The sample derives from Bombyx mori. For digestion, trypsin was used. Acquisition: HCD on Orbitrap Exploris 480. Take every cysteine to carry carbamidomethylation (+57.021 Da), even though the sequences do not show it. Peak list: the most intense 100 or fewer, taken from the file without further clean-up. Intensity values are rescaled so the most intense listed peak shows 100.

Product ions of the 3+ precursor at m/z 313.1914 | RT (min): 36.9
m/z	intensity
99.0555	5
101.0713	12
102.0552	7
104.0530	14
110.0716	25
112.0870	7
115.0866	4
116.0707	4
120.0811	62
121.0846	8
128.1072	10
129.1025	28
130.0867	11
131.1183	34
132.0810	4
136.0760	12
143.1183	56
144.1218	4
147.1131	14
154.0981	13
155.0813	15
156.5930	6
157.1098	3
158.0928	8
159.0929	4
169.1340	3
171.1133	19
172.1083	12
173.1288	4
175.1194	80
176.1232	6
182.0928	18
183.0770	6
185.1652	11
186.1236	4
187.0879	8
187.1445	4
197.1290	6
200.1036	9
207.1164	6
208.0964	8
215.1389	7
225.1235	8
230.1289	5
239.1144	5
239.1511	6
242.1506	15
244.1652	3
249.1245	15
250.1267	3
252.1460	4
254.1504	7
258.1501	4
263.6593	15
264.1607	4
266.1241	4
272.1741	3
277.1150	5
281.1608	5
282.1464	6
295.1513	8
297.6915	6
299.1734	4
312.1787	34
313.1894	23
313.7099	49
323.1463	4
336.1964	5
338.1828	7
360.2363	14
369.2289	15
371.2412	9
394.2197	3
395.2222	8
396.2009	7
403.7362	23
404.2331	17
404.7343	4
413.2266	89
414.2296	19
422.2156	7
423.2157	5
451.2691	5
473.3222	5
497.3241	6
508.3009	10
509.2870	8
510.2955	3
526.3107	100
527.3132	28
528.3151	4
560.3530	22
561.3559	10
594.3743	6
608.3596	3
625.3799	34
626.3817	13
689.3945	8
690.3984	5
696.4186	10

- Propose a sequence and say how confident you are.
  LQAVLTHR - firm

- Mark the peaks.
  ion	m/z
y1	175.1194
y2++	156.5930
y3	413.2266
y3++	207.1164
y4	526.3107
y4++	263.6593
y5	625.3799
y6	696.4186
b2	242.1506
y1-H2O	157.1098
y1-NH3	158.0928
y2-NH3	295.1513
y3-NH3	396.2009
y4-H2O	508.3009
y4-NH3	509.2870
y7-H2O++	403.7362
b2-NH3	225.1235
precursor+++	313.1894
int. AV-CO	143.1183
int. AV	171.1133
int. QA-CO	172.1083
int. LT-CO	187.1445
int. LT-H2O	197.1290
int. QA	200.1036
int. LT	215.1389
int. TH	239.1144
int. QAV	299.1734
int. VLTH	451.2691
Q immonium	101.0713
H immonium	110.0716
R-NH3 immonium	112.0870
int. AV-CO 13C	144.1218
y1 13C	176.1232
y4++ 13C	264.1607
y3 13C	414.2296
y4 13C	527.3132
y4 13C2	528.3151
y5 13C	626.3817

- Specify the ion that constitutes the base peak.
  m/z 526.3107 corresponds to y4, i.e. the last 4 residues (LTHR), charge 1+.

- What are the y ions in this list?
  y1, y2, y3, y4, y5 and y6.